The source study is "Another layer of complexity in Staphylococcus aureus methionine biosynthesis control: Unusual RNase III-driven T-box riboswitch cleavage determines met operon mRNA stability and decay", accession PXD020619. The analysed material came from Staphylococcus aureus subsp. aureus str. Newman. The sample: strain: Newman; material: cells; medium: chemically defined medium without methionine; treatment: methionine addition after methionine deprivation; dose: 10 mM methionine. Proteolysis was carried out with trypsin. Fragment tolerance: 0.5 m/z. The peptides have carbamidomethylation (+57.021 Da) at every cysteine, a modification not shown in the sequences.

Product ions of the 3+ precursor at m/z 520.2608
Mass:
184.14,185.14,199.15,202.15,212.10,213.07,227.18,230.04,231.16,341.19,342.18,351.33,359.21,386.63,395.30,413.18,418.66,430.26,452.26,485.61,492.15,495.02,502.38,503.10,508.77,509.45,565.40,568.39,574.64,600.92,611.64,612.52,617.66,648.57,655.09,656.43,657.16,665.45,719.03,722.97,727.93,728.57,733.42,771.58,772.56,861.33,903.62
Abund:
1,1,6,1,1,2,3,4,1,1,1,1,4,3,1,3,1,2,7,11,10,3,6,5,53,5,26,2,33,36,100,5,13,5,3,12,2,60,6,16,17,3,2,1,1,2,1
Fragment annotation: 386.63 y6^2, 452.26 y7^2, 508.77 y8^2, 565.40 y9^2, 600.92 y10^2, 665.45 y11^2, 722.97 y12^2, 230.04 b2, 359.21 b3, 430.26 b4, 656.43 b6, 413.18 b4-17
Interpretation: NDEAIIMAFEHIR (99%)
Formula: C68H107N19O21S; Calculated mass: 1557.7610 Da; Precursor mass error: -0.3 ppm; Intensity explained: 47%; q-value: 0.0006; Organism: Staphylococcus aureus; Neutral mass: 1557.761 Da